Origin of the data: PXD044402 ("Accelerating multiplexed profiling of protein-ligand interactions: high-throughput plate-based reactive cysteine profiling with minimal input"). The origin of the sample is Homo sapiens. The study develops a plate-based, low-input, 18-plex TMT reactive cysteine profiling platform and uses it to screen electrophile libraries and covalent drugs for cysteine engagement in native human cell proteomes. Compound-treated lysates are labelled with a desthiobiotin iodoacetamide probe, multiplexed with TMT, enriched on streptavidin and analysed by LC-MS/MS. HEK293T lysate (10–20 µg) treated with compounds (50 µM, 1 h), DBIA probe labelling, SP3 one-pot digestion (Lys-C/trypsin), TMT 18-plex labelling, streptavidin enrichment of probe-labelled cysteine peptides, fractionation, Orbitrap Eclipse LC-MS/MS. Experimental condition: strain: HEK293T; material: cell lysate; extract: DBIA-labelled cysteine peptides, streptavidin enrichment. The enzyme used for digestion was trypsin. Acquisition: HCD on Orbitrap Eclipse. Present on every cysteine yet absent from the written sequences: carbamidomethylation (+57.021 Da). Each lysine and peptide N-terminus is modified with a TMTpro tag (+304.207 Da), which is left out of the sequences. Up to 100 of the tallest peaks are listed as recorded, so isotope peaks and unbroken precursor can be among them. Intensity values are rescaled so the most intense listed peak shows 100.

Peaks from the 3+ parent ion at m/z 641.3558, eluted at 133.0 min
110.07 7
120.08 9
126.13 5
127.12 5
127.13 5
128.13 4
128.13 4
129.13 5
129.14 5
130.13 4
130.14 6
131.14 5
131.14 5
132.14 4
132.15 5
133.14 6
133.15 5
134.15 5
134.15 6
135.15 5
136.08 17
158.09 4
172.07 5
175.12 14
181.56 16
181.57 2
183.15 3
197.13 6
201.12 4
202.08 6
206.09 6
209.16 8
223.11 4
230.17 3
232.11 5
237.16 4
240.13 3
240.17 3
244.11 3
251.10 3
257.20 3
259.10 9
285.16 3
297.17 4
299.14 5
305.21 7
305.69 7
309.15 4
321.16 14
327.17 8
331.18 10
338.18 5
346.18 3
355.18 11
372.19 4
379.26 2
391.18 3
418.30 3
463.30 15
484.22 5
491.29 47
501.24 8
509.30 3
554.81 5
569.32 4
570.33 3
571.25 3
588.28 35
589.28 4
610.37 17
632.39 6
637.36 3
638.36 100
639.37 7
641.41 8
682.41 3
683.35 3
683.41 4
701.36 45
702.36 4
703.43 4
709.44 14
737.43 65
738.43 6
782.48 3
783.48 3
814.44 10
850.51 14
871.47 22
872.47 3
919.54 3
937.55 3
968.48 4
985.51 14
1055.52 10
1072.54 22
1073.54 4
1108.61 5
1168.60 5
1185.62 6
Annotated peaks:
175.12  y1 +R
338.18  y2 +Y
501.24  y3 +Y
588.28  y4 +S
701.36  y5 +L
814.44  y6 +L
871.47  y7 +G
985.51  y8 +N
1072.54  y9 +S
1185.62  y10 +L
491.29  b1 +W
638.36  b2 +F
737.43  b3 +V
850.51  b4 +L
937.55  b5 +S
1108.61  b7 +NG
158.09  y1-NH3
321.16  y2-NH3
484.22  y3-NH3
571.25  y4-NH3
683.35  y5-H2O
968.48  y8-NH3
1055.52  y9-NH3
1168.60  y10-NH3
919.54  b5-H2O
463.30  a1
610.37  a2
709.44  a3
172.07  internal NG
201.12  internal LS
202.08  internal SN
223.11  internal SY-CO
251.10  internal SY
259.10  internal SNG
285.16  internal NGL
372.19  internal LSNG
120.08  Imm-F
136.08  Imm-Y
305.21  whole tag
126.13  reporter
127.12  reporter
127.13  reporter
128.13  reporter
128.13  reporter
129.13  reporter
129.14  reporter
130.13  reporter
130.14  reporter
131.14  reporter
131.14  reporter
132.14  reporter
132.15  reporter
133.14  reporter
133.15  reporter
134.15  reporter
134.15  reporter
135.15  reporter
589.28  y4 M+1
639.37  b2 M+1
702.36  y5 M+1
738.43  b3 M+1
872.47  y7 M+1
1073.54  y9 M+1
ID: WFVLSNGLLSYYR
Confidence: 99%
Alternatives: none in contention
Modified residues: only the fixed ones
Error: +1.7 ppm
Matched intensity: 80%
Backbone bonds with an ion: 12 of 12
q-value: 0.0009
Order not shown by the fragments: none